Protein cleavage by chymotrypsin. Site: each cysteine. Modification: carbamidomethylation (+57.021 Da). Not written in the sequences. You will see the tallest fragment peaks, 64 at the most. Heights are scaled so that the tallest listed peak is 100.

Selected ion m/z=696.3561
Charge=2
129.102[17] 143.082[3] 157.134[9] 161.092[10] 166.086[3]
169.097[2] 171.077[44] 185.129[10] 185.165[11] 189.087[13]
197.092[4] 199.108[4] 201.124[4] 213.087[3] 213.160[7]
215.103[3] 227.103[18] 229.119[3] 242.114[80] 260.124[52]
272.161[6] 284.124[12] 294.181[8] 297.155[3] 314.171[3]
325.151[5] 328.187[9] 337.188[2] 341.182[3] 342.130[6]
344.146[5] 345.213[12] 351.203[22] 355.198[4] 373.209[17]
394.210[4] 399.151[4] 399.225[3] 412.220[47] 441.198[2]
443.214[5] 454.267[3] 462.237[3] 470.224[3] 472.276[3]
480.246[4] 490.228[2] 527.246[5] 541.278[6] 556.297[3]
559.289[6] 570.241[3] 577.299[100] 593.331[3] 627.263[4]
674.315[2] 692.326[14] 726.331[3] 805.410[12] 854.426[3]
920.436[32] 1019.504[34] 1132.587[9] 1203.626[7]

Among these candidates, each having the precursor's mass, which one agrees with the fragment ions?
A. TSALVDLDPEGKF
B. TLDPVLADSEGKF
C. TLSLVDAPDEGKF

Answer: A (TSALVDLDPEGKF).

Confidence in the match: 99%
Labelled peaks: y5 at 577.299, b3-H2O at 242.114, b3 at 260.124, internal-PEGK at 412.220, b2-H2O at 171.077, y9 at 1019.504, y8 at 920.436, y3 at 351.203, internal-PE at 227.103, b4 at 373.209, y6 at 692.326, b2 at 189.087, internal-PEG at 284.124, a4 at 345.213, y7 at 805.410, internal-LV-CO at 185.165, a2 at 161.092, internal-AL at 185.129, internal-LVD at 328.187, internal-AL-CO at 157.134, y10 at 1132.587, y2 at 294.181, y11 at 1203.626, internal-LV at 213.160, y5-H2O at 559.289, internal-SAL at 272.161, internal-DPE at 342.130, internal-VDLD at 443.214, internal-DLD at 344.146, b4-H2O at 355.198, internal-PE-CO at 199.108, y4 at 480.246, internal-DL-CO at 201.124, internal-DPEG at 399.151, b5-H2O at 454.267, y1 at 166.086, internal-DL at 229.119, internal-VD at 215.103, b5 at 472.276, internal-DP at 213.087, y4-H2O at 462.237, internal-ALVD at 399.225, y6-H2O at 674.315, internal-DLDP at 441.198